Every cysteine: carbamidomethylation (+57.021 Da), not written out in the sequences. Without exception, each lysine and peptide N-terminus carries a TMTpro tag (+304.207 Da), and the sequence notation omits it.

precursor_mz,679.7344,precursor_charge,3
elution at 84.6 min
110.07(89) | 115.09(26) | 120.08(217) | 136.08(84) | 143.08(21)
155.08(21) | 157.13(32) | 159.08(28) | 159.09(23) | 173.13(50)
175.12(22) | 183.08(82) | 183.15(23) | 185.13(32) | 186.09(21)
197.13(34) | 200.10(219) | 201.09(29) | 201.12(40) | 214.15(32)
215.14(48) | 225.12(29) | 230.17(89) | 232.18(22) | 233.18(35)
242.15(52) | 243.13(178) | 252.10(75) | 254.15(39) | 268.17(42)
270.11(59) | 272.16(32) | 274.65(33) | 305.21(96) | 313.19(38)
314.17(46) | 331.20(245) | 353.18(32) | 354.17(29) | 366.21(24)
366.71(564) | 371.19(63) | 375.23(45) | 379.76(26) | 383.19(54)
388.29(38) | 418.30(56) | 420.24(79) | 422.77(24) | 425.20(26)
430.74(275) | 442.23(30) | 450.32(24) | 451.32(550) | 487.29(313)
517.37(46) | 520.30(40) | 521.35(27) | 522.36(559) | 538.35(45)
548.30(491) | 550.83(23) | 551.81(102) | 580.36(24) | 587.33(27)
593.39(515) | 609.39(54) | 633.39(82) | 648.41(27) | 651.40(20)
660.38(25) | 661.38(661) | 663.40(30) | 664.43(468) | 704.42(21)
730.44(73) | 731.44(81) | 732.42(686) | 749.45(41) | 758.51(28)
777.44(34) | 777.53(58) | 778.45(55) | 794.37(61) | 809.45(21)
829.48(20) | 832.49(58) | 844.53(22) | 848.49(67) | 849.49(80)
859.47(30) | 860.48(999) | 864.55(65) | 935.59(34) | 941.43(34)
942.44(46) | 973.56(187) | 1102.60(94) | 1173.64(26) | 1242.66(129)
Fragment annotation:
y1: 451.32
y2: 522.36
y3: 593.39
y4: 664.43
y6: 864.55
y7: 935.59
b1: 420.24
b2: 548.30
b3: 661.38
b4: 732.42
b5: 860.48
b6: 973.56
b7: 1102.60
b8: 1173.64
b9-18: 1242.66
a2: 520.30
a3: 633.39
a4: 704.42
a5: 832.49
AA-28 internal: 115.09
AA internal: 143.08
IA-28 internal: 157.13
AS internal: 159.08
SL-28 internal: 173.13
EA-18 internal: 183.08
IA internal: 185.13
AQ internal: 200.10
EA internal: 201.09
SL internal: 201.12
QI-28 internal: 214.15
LE-28 internal: 215.14
LE-18 internal: 225.12
QI internal: 242.15
LE internal: 243.13
ASL-18 internal: 254.15
ASL internal: 272.16
QIA internal: 313.19
LEA internal: 314.17
QLE-18 internal: 353.18
QLE internal: 371.19
AQLE internal: 442.23
tag ion: 305.21
Proposed peptide: DQIAQLEASLAAAK
P(correct): 0.99
Lower-ranked matches: n/a
Modifications: only the fixed ones | Chemical formula: C77[13C]14H155N19[15N]4O28 | Calculated mass: 2036.1763 Da | Intensity explained: 65% | Residues the ladder does not order: S9-L10

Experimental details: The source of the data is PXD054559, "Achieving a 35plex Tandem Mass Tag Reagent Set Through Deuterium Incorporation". Derived from Homo sapiens. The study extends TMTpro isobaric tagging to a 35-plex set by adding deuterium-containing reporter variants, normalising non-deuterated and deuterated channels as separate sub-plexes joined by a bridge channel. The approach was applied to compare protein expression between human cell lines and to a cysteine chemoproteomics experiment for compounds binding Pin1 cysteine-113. Digest: trypsin. The method of fragmentation was HCD.